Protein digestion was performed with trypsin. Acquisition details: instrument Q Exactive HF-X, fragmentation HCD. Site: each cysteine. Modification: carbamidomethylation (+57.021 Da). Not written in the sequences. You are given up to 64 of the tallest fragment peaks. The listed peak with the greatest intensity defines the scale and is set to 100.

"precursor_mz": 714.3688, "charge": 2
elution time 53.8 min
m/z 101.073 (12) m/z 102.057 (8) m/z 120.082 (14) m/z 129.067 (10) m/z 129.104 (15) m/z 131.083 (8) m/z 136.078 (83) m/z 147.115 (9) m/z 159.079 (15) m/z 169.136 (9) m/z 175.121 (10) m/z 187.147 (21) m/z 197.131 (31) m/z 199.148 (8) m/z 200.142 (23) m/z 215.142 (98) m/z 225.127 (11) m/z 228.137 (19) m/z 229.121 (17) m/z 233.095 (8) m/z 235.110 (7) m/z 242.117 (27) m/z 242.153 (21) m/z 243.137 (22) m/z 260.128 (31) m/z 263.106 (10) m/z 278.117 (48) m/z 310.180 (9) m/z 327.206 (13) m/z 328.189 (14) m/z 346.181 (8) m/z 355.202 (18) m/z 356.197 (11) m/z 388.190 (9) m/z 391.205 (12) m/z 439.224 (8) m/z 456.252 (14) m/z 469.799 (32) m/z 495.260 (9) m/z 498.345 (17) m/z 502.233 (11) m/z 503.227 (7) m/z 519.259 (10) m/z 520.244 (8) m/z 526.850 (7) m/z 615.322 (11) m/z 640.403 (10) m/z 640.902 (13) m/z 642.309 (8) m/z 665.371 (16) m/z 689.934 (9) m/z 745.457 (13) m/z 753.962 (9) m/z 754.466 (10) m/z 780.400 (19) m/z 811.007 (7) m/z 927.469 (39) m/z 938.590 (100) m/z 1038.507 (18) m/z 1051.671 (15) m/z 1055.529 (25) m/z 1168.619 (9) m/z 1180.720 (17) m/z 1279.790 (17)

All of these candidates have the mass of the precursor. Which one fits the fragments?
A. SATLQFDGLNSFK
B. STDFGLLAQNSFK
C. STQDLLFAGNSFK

A, namely SATLQFDGLNSFK. Matched b and y ions stand at 9 for A, 2 for B and 2 for C.

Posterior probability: 0.99
Annotated peaks: {"101.073": "immonium Q", "120.082": "immonium F", "129.104": "y1-H2O", "131.083": "a2", "147.115": "y1", "159.079": "b2", "242.117": "b3-H2O", "260.128": "b3", "355.202": "b4-H2O", "495.260": "y4", "519.259": "y9-H2O^2+", "665.371": "y6", "780.400": "y7", "927.469": "y8", "1038.507": "y9-NH3", "1055.529": "y9", "1168.619": "y10"}
Probably co-isolated: EIYNIQVVEIPTNKPIIR, 3+, precursor 713.75. Ions: y1 175.121, b2 243.137, y4 498.345, b4 520.244, y8 938.590, y9 1051.671, y10 1180.720, y11 1279.790